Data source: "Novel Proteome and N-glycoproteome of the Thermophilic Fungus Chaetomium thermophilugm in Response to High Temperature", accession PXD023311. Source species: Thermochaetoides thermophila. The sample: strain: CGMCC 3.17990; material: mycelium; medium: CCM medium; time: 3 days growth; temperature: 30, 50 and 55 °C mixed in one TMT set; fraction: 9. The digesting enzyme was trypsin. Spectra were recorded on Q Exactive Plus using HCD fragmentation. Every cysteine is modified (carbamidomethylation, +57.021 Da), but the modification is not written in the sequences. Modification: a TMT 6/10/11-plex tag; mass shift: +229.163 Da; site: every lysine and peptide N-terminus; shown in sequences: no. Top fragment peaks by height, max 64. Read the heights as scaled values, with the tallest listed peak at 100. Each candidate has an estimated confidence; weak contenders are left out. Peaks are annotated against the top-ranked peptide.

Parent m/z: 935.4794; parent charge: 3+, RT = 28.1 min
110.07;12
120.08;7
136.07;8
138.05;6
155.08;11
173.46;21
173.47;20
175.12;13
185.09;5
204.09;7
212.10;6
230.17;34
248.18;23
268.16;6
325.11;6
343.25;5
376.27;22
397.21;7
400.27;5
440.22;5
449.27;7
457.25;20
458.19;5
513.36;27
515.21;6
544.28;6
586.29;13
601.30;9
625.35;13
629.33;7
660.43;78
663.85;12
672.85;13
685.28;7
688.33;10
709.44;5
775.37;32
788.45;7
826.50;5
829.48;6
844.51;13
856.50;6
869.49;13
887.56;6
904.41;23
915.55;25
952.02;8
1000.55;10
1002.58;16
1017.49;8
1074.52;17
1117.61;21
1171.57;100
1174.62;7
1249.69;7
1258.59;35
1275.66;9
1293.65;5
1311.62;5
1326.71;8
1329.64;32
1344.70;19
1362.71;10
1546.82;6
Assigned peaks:
| m/z | ion |
|---|---|
| 175.12 | y1+ |
| 457.25 | y4+ |
| 544.28 | y5+ |
| 601.30 | y6+ |
| 688.33 | y7+ |
| 775.37 | y8+ |
| 904.41 | y9+ |
| 1017.49 | y10+ |
| 1074.52 | y11+ |
| 1171.57 | y12+ |
| 586.29 | y12++ |
| 1258.59 | y13+ |
| 1329.64 | y14+ |
| 343.25 | b1+ |
| 400.27 | b2+ |
| 513.36 | b3+ |
| 660.43 | b4+ |
| 844.51 | b6+ |
| 915.55 | b7+ |
| 1002.58 | b8+ |
| 1117.61 | b9+ |
| 1174.62 | b10+ |
| 1275.66 | b11+ |
| 1362.71 | b12+ |
| 1546.82 | b14+ |
| 440.22 | y4-NH3+ |
| 1311.62 | y14-H2O+ |
| 826.50 | b6-H2O+ |
| 1344.70 | b12-H2O+ |
| 887.56 | a7+ |
| 155.08 | int PG |
| 185.09 | int PS |
| 268.16 | int PGL |
| 397.21 | int PGLE |
| 458.19 | int PSASD |
| 515.21 | int PSASDG |
| 120.08 | imm F |
| 230.17 | cleaved tag |
Sequence: IGIFPSASDGTSLASPGLESSGSPGQR
Confidence in the match: confident, 99%
Modified residues: only the fixed ones | Molecular formula: C117[13C]4H195N32[15N]O43 | Intensity explained: 71% | Observed mass: 2803.416 Da